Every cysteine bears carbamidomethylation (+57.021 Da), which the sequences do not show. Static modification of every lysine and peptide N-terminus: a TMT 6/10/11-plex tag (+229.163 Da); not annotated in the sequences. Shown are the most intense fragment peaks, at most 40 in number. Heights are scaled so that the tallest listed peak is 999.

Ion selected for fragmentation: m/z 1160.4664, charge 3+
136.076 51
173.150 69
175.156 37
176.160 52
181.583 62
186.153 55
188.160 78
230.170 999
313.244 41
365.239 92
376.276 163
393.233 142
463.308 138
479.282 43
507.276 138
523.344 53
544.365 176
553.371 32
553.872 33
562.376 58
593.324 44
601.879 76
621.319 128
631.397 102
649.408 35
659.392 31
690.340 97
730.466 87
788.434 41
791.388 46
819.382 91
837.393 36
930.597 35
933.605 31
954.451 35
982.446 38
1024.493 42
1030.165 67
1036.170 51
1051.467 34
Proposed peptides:
1) YNNS(+79.97)EYS(+79.97)YNS(+79.97)DEEDDKVS(+79.97)VSK: outside chance, 30%
2) YNNS(+79.97)EYS(+79.97)Y(+79.97)NSDEEDDKVS(+79.97)VSK: outside chance, 20%
3) YNNSEYS(+79.97)Y(+79.97)NS(+79.97)DEEDDKVS(+79.97)VSK: outside chance, 20%
4) YNNS(+79.97)EYSY(+79.97)NS(+79.97)DEEDDKVS(+79.97)VSK: outside chance, 15%
Localization is not certain.
Source protein: RNA-binding protein 25, putative (PF3D7_0610200, C6KSU9)
Protein positions: 686-706
Protein's organism: Plasmodium falciparum
Precursor neutral mass: 3478.377 Da
Peak annotations for the leading candidate: 136.076 imm(Y) | 230.170 whole tag | 365.239 a1 | 376.276 y1 | 393.233 b1 | 463.308 y2 | 479.282 a2 | 507.276 b2 | 544.365 y3-H2O | 562.376 y3 | 593.324 a3 | 601.879 y7-H3PO4^2 | 621.319 b3 | 631.397 y4-H3PO4 | 659.392 y8-H3PO4^2 | 690.340 b4-H3PO4 | 730.466 y5-H3PO4 | 788.434 y10-H3PO4^2 | 819.382 b5-H3PO4 | 982.446 b6-H3PO4

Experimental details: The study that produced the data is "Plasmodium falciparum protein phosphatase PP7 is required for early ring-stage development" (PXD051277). Species sampled: Plasmodium falciparum 3D7. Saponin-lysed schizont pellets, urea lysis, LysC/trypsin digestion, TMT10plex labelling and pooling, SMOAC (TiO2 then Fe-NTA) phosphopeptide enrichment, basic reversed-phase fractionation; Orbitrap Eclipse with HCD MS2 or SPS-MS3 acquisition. Conditions of this sample: strain: 3D7 DiCre PP7-HA:loxP; material: schizonts (saponin-lysed parasite pellet); medium: RPMI 1640 with Albumax II in human erythrocytes; extract: SMOAC phosphopeptide enrichment, basic reversed-phase fractionation; tmt channels: vehicle (DMSO) vs rapamycin-induced PP7 disruption, 5 each; fraction: fraction 4. Digestion was done with trypsin. Spectra were acquired by HCD fragmentation; the instrument was Orbitrap Eclipse.